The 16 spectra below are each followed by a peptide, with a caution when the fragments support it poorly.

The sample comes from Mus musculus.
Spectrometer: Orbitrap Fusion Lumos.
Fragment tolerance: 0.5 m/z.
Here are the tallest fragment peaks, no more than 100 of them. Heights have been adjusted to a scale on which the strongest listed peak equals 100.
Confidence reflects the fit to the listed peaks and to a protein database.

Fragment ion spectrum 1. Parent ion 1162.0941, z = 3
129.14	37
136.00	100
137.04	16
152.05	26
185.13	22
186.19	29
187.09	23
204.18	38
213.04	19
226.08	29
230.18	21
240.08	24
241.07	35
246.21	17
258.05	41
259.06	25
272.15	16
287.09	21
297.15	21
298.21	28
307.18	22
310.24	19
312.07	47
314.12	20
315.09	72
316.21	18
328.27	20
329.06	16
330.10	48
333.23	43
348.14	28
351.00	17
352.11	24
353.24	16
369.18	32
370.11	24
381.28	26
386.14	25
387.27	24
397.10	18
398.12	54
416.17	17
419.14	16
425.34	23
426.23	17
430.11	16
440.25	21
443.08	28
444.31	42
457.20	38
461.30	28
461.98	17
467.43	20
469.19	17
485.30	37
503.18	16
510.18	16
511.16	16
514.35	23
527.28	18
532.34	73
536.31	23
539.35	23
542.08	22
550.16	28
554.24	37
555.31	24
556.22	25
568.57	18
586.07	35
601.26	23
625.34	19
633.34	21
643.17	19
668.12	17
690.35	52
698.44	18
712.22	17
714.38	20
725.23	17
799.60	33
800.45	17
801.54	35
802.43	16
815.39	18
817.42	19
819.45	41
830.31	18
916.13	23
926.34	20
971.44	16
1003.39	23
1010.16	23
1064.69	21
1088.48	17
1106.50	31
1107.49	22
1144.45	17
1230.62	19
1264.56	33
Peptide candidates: unknown

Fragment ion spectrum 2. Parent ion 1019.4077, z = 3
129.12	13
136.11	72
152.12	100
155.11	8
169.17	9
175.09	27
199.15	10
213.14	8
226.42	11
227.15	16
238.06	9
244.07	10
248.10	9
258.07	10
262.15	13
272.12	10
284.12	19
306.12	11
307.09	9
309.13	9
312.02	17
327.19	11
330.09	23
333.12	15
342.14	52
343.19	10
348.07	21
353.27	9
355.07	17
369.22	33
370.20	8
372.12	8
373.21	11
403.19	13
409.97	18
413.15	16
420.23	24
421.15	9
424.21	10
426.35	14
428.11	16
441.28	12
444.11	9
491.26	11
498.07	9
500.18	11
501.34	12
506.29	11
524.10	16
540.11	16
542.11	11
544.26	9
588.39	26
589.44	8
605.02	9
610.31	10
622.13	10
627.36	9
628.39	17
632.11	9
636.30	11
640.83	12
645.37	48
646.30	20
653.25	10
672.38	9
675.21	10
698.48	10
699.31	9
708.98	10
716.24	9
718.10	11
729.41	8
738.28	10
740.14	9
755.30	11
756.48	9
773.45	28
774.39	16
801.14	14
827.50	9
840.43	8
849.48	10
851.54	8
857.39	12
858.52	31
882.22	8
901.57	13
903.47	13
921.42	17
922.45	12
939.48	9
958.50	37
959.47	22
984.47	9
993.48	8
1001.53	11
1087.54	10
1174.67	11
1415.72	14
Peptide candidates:
1. EEPEDVGM[Oxidation]APGEAS[Phospho]QGSDSEGGAQGPASASR	50%
2. EEPEDVGM[Oxidation]APGEASQGS[Phospho]DSEGGAQGPASASR	40%
3. EEPEDVGM[Oxidation]APGEASQGSDS[Phospho]EGGAQGPASASR	5%
Peak labels (first sequence):
mz,ion
175.09,y_1
262.15,y_2
333.12,y_3
420.23,y_4
491.26,y_5
588.39,y_6
645.37,y_7
773.45,y_8
901.57,y_10
958.50,y_11
1087.54,y_12
1174.67,y_13
403.19,y_4-NH3
627.36,y_7-H2O
851.54,y_19-H3PO4^2+
738.28,b_7-H2O
421.15,y_4 13C
589.44,y_6 13C
646.30,y_7 13C
774.39,y_8 13C
959.47,y_11 13C

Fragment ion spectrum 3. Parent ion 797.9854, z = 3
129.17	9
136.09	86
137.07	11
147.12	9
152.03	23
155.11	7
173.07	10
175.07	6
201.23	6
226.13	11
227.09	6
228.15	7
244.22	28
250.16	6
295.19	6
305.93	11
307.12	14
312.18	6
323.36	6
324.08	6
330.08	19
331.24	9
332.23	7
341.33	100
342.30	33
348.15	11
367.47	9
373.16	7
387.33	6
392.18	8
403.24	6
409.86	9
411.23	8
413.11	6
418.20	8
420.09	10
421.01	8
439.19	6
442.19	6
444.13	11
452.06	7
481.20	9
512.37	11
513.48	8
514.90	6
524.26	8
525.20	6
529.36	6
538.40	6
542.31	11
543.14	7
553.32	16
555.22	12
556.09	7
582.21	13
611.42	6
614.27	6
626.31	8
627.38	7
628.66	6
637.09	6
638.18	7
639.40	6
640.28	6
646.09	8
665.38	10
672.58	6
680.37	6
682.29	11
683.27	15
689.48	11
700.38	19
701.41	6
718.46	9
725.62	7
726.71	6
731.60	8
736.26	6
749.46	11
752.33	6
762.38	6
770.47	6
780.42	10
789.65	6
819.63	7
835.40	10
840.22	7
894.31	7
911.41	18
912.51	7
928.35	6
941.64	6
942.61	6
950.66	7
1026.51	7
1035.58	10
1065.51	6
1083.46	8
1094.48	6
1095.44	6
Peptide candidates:
1. TGSEHNGPMDGQSGSET[Phospho]SPDPPK	40%
2. TGSEHNGPMDGQSGSETS[Phospho]PDPPK	35%
3. TGSEHNGPMDGQSGS[Phospho]ETSPDPPK	15%
4. TGSEHNGPMDGQS[Phospho]GSETSPDPPK	5%
Peak labels (first sequence):
mz,ion
147.12,y_1
244.22,y_2
341.33,y_3
553.32,y_5
640.28,y_6
1094.48,y_10
512.37,b_5
626.31,b_6
683.27,b_7
780.42,b_8
911.41,b_9
1083.46,b_11
129.17,y_1-H2O
226.13,y_2-H2O
228.15,b_3-H2O
665.38,b_7-H2O
762.38,b_8-H2O
542.31,b_11^2+ or y_11-H3PO4^2+
912.51,b_9 13C

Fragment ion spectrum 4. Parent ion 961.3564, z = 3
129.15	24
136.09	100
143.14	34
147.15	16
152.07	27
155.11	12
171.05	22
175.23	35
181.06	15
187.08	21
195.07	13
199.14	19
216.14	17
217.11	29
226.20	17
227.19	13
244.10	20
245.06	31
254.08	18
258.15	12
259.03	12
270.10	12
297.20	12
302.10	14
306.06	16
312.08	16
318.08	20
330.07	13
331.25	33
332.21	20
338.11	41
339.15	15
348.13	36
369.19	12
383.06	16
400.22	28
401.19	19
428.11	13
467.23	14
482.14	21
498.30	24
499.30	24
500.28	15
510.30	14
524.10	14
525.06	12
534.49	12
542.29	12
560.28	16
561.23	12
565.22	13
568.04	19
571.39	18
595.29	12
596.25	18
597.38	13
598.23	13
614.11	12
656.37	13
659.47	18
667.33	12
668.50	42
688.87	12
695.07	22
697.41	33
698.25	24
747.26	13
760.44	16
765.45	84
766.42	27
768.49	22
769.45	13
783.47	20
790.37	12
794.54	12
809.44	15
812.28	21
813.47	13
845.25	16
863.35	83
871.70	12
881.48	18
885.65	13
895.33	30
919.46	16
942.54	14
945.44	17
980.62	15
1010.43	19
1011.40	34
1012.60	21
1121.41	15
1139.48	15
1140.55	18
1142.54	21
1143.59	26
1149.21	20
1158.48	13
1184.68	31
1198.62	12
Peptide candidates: unidentified

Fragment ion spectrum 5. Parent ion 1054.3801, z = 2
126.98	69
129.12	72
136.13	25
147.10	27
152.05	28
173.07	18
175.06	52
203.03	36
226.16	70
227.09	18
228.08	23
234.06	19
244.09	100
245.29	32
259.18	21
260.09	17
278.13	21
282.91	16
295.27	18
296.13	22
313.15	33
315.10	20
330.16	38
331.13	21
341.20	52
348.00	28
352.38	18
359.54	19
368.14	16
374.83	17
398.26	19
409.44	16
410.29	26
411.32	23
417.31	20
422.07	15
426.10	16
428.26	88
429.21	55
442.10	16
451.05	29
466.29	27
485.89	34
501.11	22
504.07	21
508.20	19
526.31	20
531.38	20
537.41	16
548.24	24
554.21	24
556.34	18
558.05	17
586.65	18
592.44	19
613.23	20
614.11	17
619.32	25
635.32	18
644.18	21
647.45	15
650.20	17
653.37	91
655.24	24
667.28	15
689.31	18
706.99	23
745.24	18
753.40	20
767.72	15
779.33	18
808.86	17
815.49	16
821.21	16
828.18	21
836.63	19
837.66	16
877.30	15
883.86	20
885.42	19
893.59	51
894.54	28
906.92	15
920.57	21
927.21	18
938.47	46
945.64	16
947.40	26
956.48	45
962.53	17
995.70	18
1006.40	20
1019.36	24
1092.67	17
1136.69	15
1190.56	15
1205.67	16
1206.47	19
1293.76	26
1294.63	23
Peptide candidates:
1. AMGDEDSDES[Phospho]GGGS[Phospho]PKPSPK	90%
2. AMGDEDS[Phospho]DESGGGS[Phospho]PKPSPK	5%
Peak labels (first sequence):
mz,ion
147.10,y_1
244.09,y_2
331.13,y_3
428.26,y_4
556.34,y_5
653.37,y_6
877.30,y_8
644.18,y_12^2+
745.24,y_14^2+
203.03,b_2
260.09,b_3
504.07,b_5
619.32,b_6
821.21,b_8
129.12,y_1-H2O
226.16,y_2-H2O
313.15,y_3-H2O
779.33,y_8-H3PO4
893.59,y_10-H3PO4
175.06,a_2
635.32,y_6-H2O or y_12-H2O^2+
1019.36,b_10-H3PO4 or y_19^2+
894.54,y_10-H3PO4 13C

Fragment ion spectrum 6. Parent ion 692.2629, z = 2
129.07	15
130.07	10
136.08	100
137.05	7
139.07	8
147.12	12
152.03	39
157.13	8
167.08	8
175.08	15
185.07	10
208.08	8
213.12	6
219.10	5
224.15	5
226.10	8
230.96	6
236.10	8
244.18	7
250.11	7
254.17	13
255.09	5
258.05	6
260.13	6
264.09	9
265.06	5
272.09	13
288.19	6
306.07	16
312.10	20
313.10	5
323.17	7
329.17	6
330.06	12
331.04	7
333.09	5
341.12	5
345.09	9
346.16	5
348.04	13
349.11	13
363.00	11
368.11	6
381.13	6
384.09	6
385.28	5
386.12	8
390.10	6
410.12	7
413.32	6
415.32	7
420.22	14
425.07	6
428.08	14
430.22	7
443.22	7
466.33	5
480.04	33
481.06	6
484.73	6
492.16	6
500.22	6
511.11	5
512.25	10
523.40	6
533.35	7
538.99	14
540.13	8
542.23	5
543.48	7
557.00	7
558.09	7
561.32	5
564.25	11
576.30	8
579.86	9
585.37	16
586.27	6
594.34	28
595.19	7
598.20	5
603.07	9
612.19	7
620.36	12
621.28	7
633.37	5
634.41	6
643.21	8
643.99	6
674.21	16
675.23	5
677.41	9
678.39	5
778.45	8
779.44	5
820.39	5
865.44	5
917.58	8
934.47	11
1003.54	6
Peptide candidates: unidentified

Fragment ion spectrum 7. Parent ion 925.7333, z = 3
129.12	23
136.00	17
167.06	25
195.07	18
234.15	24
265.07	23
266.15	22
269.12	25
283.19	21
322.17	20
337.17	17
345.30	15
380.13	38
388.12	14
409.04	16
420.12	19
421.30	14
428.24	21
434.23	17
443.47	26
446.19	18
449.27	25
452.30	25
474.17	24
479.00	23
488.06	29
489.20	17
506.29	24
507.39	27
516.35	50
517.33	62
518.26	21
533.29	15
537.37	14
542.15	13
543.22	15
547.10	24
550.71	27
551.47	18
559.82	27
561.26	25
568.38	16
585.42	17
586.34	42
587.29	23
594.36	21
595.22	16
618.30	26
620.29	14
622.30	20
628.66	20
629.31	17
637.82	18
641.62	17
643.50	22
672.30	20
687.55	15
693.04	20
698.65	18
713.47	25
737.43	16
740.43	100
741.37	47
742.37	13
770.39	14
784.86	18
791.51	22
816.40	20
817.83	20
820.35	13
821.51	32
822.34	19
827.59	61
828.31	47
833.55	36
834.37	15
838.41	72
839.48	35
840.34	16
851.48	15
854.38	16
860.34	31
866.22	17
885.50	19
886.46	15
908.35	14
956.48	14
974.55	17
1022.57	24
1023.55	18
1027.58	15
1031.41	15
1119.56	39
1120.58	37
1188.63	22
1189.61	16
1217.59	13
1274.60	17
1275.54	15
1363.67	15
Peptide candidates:
1. GAHAHSGPTSAGSSS[Phospho]VPSPGQPGS[Phospho]PSVSK	45%
2. GAHAHSGPTSAGSSSVPS[Phospho]PGQPGS[Phospho]PSVSK	30%
3. GAHAHSGPTSAGS[Phospho]SSVPSPGQPGS[Phospho]PSVSK	10%
4. GAHAHSGPTSAGSS[Phospho]SVPSPGQPGS[Phospho]PSVSK	10%
Peak labels (first sequence):
mz,ion
234.15,y_2
517.33,y_5
741.37,y_7
838.41,y_8
1120.58,y_11
129.12,b_2
337.17,b_4
474.17,b_5
561.26,b_6
618.30,b_7
816.40,b_9
974.55,b_11
516.35,b_12^2+
559.82,b_13^2+
784.86,b_17^2+
828.31,b_18^2+
586.34,y_6-H3PO4
740.43,y_8-H3PO4
1022.57,y_11-H3PO4
956.48,b_11-H2O
1274.60,b_15-H3PO4
637.82,b_15-H3PO4^2+
533.29,a_6
820.35,y_8-H2O or y_16-H2O^2+
1031.41,b_12 or y_21^2+
518.26,y_5 13C
742.37,y_7 13C
839.48,y_8 13C
1275.54,b_15-H3PO4 13C

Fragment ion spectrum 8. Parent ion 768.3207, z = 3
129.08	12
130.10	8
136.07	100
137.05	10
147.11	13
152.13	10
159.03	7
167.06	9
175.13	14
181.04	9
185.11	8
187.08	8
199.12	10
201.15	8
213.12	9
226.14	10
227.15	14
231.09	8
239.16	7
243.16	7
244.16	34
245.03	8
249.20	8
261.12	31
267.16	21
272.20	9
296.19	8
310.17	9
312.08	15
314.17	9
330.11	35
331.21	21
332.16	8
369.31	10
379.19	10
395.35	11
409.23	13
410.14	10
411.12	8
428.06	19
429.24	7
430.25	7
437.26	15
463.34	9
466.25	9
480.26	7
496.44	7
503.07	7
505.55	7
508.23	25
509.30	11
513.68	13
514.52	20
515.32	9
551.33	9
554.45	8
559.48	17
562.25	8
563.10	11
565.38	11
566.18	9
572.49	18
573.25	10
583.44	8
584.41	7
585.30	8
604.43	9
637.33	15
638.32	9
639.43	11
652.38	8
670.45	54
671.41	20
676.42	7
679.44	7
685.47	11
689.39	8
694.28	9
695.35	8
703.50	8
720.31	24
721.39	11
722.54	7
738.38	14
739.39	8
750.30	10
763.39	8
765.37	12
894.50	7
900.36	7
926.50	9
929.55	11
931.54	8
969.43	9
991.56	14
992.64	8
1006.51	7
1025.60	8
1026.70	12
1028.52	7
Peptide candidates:
1. HEGLAET[Phospho]PETS[Phospho]PESLSFSPK	70%
2. HEGLAETPET[Phospho]S[Phospho]PESLSFSPK	20%
3. HEGLAET[Phospho]PET[Phospho]SPESLSFSPK	10%
Peak labels (first sequence):
mz,ion
147.11,y_1
244.16,y_2
331.21,y_3
565.38,y_5
765.37,y_7
894.50,y_8
991.56,y_9
496.44,y_9^2+
267.16,b_2
437.26,b_4
508.23,b_5
637.33,b_6
129.08,y_1-H2O
226.14,y_2-H2O
227.15,y_2-NH3
314.17,y_3-NH3
249.20,b_2-H2O
720.31,b_7-H3PO4
239.16,a_2
296.19,a_3
480.26,a_5
409.23,b_8-H3PO4^2+ or a_4
509.30,b_5 13C
721.39,b_7-H3PO4 13C
992.64,y_9 13C

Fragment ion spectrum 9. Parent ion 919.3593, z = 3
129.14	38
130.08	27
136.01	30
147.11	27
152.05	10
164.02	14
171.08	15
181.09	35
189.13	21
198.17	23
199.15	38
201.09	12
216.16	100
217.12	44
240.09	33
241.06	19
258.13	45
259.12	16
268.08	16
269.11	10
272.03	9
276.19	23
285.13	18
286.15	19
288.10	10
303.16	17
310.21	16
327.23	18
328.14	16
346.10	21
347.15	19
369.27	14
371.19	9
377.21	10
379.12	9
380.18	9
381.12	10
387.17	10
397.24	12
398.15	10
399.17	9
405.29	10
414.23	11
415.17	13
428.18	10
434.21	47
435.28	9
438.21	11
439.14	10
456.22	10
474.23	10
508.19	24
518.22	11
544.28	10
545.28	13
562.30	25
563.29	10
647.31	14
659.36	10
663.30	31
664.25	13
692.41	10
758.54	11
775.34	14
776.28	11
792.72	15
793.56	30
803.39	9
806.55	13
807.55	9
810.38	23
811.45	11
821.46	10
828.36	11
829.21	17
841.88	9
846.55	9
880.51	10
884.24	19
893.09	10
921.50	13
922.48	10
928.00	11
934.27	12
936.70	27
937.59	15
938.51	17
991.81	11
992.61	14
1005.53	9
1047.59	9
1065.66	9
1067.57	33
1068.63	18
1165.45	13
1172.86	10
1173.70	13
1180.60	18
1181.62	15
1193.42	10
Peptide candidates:
1. SQSEEQSEAS[Phospho]S[Phospho]EHLEQFTQSAEK	95%
Peak labels:
mz,ion
147.11,y_1
276.19,y_2
347.15,y_3
434.21,y_4
562.30,y_5
663.30,y_6
810.38,y_7
938.51,y_8
1067.57,y_9
1180.60,y_10
659.36,y_11^2+
216.16,b_2
303.16,b_3
1047.59,b_17^2+
129.14,y_1-H2O
258.13,y_2-H2O
545.28,y_5-NH3
199.15,b_2-NH3
285.13,b_3-H2O
286.15,b_3-NH3
415.17,b_4-NH3
544.28,y_5-H2O or b_5-NH3
435.28,y_4 13C
563.29,y_5 13C
664.25,y_6 13C
811.45,y_7 13C
1068.63,y_9 13C
1181.62,y_10 13C

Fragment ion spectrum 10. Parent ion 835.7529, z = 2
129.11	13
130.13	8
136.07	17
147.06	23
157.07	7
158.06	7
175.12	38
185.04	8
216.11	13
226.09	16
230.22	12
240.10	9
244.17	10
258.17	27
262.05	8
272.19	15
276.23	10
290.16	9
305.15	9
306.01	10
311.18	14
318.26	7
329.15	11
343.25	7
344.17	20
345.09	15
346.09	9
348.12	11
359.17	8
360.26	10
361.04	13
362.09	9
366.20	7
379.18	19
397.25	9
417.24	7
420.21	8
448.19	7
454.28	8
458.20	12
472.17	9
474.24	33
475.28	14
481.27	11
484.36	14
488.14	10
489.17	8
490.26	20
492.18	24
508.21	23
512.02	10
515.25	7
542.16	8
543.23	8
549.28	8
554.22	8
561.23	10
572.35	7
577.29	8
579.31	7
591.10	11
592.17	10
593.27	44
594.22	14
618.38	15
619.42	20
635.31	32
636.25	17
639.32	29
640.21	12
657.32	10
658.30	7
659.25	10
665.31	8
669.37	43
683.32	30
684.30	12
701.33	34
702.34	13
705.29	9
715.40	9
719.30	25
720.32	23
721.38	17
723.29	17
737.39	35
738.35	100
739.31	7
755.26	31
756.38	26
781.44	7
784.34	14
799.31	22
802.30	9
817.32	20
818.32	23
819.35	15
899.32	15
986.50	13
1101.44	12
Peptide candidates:
1. GSDNDS[Phospho]DSGS[Phospho]DGGGQR	60%
2. GSDNDSDS[Phospho]GS[Phospho]DGGGQR	20%
3. GSDNDS[Phospho]DS[Phospho]GSDGGGQR	10%
Peak labels (first sequence):
mz,ion
175.12,y_1
360.26,y_3
417.24,y_4
474.24,y_5
508.21,y_10^2+
157.07,y_1-H2O
343.25,y_3-NH3
572.35,y_6-NH3
715.40,y_8-H3PO4
802.30,y_9-H3PO4
472.17,b_5-NH3
817.32,b_9-H3PO4
475.28,y_5 13C

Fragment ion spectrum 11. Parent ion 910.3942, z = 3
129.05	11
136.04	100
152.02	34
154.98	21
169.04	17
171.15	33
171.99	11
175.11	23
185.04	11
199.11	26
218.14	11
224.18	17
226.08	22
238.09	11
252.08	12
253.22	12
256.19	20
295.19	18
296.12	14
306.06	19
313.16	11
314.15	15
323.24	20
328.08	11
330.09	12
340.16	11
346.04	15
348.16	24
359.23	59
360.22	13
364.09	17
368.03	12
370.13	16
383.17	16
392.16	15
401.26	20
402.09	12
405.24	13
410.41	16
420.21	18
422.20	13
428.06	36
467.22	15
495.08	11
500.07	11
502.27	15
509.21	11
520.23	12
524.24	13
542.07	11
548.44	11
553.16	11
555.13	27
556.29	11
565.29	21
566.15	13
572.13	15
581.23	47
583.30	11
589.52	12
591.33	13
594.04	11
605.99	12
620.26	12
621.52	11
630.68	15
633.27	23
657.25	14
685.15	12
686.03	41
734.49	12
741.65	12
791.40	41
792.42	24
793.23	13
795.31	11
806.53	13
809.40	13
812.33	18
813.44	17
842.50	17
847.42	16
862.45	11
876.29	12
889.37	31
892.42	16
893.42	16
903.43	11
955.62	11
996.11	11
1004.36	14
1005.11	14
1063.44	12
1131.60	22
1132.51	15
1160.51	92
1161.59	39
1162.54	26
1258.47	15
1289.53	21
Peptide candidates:
1. VVNGPASPSESTSEEPGSQPEHS[Phospho]PSR	95%
Peak labels:
mz,ion
175.11,y_1
359.23,y_3
889.37,y_7
581.23,y_10^2+
1258.47,y_11
199.11,b_2
313.16,b_3
370.13,b_4
467.22,b_5
809.40,b_9
565.29,y_5-H3PO4
1063.44,y_10-H3PO4
1289.53,y_12-H3PO4
955.62,y_18-H3PO4^2+
295.19,b_3-H2O
171.15,a_2
509.21,y_4-NH3 or y_8^2+
791.40,y_7-H3PO4 or b_9-H2O
1160.51,y_11-H3PO4 or y_23-H3PO4^2+
360.22,y_3 13C

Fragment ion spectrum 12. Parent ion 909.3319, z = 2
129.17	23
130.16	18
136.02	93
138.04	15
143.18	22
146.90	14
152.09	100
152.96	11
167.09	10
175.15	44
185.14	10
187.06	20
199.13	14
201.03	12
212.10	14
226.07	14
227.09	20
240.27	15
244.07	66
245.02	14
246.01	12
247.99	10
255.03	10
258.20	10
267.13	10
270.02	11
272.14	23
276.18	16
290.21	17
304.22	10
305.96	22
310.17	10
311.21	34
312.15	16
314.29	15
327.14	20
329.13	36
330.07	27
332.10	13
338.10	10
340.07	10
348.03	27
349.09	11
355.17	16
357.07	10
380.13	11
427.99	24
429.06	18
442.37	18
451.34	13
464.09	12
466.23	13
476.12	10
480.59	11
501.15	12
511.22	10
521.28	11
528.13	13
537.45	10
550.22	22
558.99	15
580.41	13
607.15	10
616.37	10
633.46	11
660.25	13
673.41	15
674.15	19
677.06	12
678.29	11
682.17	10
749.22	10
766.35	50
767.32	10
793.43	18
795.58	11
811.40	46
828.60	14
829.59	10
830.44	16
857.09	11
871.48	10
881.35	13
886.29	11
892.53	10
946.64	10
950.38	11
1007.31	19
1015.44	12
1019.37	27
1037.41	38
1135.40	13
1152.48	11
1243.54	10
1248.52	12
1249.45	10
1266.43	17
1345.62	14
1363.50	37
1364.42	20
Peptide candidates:
1. ADGIPNDSS[Phospho]DSEMEDR	70%
2. ADGIPNDS[Phospho]SDSEMEDR	25%
Peak labels (first sequence):
mz,ion
175.15,y_1
290.21,y_2
766.35,y_6
881.35,y_7
1135.40,y_9
1364.42,y_11
187.06,b_2
244.07,b_3
357.07,b_4
272.14,y_2-H2O
950.38,y_8-H3PO4
1037.41,y_9-H3PO4
1152.48,y_10-H3PO4
1266.43,y_11-H3PO4
1363.50,y_12-H3PO4
226.07,b_3-H2O
329.13,a_4
550.22,y_4 or b_6-H2O
767.32,y_6 13C

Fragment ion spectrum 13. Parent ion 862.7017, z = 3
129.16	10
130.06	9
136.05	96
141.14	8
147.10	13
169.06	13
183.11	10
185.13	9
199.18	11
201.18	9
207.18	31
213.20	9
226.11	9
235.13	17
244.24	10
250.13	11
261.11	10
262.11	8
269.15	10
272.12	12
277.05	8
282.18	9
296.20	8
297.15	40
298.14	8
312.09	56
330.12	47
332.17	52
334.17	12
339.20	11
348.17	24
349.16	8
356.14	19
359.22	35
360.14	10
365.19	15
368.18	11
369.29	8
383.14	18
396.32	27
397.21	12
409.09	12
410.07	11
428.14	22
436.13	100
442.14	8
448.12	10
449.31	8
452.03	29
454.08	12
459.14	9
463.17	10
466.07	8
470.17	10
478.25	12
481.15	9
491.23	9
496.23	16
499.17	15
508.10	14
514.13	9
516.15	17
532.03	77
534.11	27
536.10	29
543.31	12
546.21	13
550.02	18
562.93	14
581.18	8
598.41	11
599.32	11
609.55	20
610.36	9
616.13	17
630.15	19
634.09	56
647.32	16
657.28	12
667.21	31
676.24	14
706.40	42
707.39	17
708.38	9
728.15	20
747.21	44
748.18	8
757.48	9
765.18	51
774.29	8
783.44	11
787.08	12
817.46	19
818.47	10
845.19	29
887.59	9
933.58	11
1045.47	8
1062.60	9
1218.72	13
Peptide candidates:
1. YAPTTT[Phospho]PS[Phospho]PEDGFEVQPLHPDK	65%
2. YAPT[Phospho]TTPS[Phospho]PEDGFEVQPLHPDK	10%
3. YAPTT[Phospho]TPS[Phospho]PEDGFEVQPLHPDK	10%
4. YAPTT[Phospho]T[Phospho]PSPEDGFEVQPLHPDK	10%
Peak labels (first sequence):
mz,ion
147.10,y_1
262.11,y_2
359.22,y_3
496.23,y_4
706.40,y_6
933.58,y_8
1062.60,y_9
532.03,y_9^2+
634.09,y_11^2+
235.13,b_2
332.17,b_3
478.25,y_4-H2O
296.20,y_5-H2O^2+
817.46,y_7-NH3
207.18,a_2
136.05,imm. Y
360.14,y_3 13C
707.39,y_6 13C
818.47,y_7-NH3 13C

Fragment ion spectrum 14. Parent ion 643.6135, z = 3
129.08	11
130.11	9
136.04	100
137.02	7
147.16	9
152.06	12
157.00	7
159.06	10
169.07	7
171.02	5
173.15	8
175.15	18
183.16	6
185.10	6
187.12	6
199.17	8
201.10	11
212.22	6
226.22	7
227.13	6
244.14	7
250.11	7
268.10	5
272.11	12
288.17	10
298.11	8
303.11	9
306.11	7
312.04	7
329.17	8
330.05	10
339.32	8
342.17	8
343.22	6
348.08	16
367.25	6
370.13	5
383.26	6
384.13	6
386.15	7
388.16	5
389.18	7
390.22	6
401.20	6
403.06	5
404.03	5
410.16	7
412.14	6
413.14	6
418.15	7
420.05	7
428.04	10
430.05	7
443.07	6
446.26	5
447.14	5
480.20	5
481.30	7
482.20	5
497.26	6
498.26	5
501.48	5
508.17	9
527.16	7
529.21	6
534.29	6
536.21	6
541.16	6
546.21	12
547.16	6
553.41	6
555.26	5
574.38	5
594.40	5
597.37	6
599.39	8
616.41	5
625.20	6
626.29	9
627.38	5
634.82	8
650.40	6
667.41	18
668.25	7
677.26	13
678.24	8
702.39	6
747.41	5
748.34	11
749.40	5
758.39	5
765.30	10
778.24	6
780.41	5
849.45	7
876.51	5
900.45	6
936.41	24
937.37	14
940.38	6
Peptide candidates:
1. SVS[Phospho]PTVNPMSTAMQNER	70%
2. SVSPT[Phospho]VNPMSTAMQNER	20%
Peak labels (first sequence):
mz,ion
175.15,y_1
418.15,y_3
546.21,y_4
677.26,y_5
339.32,y_5^2+
748.34,y_6
849.45,y_7
936.41,y_8
187.12,b_2
765.30,b_7
169.07,b_2-H2O
667.41,b_7-H3PO4
159.06,a_2
668.25,b_7-H3PO4 13C
749.40,y_6 13C
937.37,y_8 13C

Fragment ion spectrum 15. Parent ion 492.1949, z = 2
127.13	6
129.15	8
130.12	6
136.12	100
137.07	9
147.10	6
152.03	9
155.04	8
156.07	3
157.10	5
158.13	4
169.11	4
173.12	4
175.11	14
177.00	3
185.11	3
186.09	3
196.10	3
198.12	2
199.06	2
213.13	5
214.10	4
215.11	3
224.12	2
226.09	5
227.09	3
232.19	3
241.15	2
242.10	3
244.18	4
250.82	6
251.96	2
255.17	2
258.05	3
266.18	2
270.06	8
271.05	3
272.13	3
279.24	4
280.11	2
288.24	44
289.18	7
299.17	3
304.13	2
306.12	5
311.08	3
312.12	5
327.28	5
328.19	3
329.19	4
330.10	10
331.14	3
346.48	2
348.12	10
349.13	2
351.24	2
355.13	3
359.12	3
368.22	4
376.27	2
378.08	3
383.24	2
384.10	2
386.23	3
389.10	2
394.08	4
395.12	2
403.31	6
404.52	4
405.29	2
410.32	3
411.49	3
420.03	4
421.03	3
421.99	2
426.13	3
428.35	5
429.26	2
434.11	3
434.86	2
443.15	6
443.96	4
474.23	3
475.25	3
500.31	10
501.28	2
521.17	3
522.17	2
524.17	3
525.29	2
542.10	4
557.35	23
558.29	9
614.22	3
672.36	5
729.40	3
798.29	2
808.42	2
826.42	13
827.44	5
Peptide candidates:
1. SS[Phospho]GDGPDLR	50%
2. S[Phospho]SGDGPDLR	45%
Peak labels (first sequence):
mz,ion
175.11,y_1
288.24,y_2
403.31,y_3
500.31,y_4
557.35,y_5
672.36,y_6
729.40,y_7
312.12,b_3
214.10,b_3-H3PO4
329.19,b_4-H3PO4
501.28,y_4 13C
558.29,y_5 13C

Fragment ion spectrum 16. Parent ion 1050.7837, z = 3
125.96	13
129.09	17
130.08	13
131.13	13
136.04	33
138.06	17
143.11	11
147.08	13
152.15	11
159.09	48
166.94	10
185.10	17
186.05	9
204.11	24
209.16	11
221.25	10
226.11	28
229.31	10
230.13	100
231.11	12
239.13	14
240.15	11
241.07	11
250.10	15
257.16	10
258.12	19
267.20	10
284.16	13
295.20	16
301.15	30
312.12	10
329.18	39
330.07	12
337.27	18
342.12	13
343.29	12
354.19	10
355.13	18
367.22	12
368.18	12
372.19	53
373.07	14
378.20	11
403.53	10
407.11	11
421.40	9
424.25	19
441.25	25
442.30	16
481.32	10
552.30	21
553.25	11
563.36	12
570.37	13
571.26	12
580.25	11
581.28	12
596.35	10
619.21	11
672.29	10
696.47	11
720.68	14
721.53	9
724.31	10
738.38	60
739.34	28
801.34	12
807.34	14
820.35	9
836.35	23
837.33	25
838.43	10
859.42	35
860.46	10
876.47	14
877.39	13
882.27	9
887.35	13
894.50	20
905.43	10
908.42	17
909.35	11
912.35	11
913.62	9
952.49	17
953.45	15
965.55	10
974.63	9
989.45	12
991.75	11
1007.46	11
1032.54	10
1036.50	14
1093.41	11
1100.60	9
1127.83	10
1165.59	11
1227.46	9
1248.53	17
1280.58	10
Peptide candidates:
1. SAAVLEEHAQEDTAQET[Phospho]HLSSPAES[Phospho]PQK	75%
2. SAAVLEEHAQEDTAQETHLSS[Phospho]PAES[Phospho]PQK	15%
3. SAAVLEEHAQEDTAQETHLS[Phospho]SPAES[Phospho]PQK	5%
Peak labels (first sequence):
mz,ion
147.08,y_1
372.19,y_3
739.34,y_6
836.35,y_7
159.09,b_2
230.13,b_3
329.18,b_4
837.33,b_8
908.42,b_9
1036.50,b_10
1165.59,b_11
1280.58,b_12
129.09,y_1-H2O
257.16,y_2-H2O
258.12,y_2-NH3
354.19,y_3-H2O
441.25,y_4-H3PO4
570.37,y_5-H3PO4
738.38,y_7-H3PO4
912.35,y_9-H3PO4
424.25,b_5-H2O
301.15,a_4
373.07,y_3 13C
838.43,b_8 13C
909.35,b_9 13C